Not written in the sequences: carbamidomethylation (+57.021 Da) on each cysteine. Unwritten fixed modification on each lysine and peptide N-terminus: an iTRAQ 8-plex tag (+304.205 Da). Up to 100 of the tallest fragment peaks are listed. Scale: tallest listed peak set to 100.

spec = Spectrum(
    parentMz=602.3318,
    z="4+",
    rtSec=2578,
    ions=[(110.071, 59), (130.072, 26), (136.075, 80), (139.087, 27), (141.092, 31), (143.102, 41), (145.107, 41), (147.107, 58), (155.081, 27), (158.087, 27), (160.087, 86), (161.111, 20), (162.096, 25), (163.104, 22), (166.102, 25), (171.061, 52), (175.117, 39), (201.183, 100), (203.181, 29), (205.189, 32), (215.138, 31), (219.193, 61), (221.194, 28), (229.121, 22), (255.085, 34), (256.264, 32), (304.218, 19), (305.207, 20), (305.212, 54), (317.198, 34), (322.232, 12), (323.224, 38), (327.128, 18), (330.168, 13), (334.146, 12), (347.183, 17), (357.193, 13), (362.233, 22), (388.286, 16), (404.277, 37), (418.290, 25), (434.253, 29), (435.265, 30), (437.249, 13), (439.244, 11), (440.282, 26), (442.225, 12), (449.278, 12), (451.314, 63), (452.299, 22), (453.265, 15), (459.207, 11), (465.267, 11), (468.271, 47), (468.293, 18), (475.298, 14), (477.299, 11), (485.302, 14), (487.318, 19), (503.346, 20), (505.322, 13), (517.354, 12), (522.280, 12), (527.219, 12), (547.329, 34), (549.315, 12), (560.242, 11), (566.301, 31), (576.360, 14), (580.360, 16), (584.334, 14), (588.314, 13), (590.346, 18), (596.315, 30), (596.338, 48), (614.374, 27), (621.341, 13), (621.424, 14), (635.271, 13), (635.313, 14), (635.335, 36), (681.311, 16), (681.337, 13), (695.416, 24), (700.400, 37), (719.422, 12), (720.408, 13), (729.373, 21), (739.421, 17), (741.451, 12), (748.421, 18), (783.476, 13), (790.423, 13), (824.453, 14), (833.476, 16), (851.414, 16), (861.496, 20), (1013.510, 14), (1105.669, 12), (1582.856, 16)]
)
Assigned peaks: 175.117 is y_1 +R | 437.249 is y_3 +YV | 566.301 is y_4 +E | 681.311 is y_5 +D | 1582.856 is y_10 | 468.271 is b_1 +Y | 596.338 is b_2 +Q | 695.416 is b_3 +V | 824.453 is b_4 +E | 440.282 is a_1 | 136.075 is Imm-Y | 305.212 is tag ion
Top hit: YQVELENLKDEYVR (confidence 90%)
Mods: only the fixed ones | Elemental formula: C94[13C]14H172N26[15N]2O33 | Error: -2.9 ppm | Matched intensity: 16% | Bond coverage: 8 of 13 | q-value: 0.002 | Protein's organism: Mus musculus | Order taken from the database: L5-K9, Y12-V13

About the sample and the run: In terms of species, the sample is from Mus musculus. The sample: material: cultured fibroblast cells; time: 24 h treatment; medium: DMEM with 10% fetal bovine serum; mixed in run: normal NIH-3T3 and Ras-transformed NIH-3T3 cells treated with vehicle (DMSO), geldanamycin, PU-H71 or pochoxime A. Protease: trypsin. Instrument = TripleTOF 5600.